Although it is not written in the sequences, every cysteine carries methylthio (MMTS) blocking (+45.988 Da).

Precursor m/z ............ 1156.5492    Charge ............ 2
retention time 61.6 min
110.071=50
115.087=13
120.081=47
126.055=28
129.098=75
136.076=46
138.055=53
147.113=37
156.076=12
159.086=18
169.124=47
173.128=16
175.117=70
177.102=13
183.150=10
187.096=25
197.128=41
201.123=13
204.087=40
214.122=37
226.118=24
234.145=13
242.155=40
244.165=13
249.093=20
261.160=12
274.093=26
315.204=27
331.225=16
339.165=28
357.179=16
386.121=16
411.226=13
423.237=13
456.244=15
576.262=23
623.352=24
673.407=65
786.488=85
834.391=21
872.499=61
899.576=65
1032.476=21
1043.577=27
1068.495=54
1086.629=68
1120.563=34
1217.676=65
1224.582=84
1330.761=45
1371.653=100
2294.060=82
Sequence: QIDVSNGQVFGVNSEDSIFTR 0.90
PTMs: none
Bond coverage: 8 of 20
Residues whose order the peaks leave open: Q1-D3, S5-V9, G11-V12, N13-D16, S17-I18, F19-T20
Annotation:
120.081: immonium F
175.117: y1
339.165: b3-H2O
357.179: b3
423.237: y3
456.244: b4
623.352: y5
1068.495: y9
1224.582: y11
1371.653: y12

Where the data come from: The sample material stems from Acipenser baerii. Protease: trypsin. Note that the instrument was Orbitrap Exploris 480.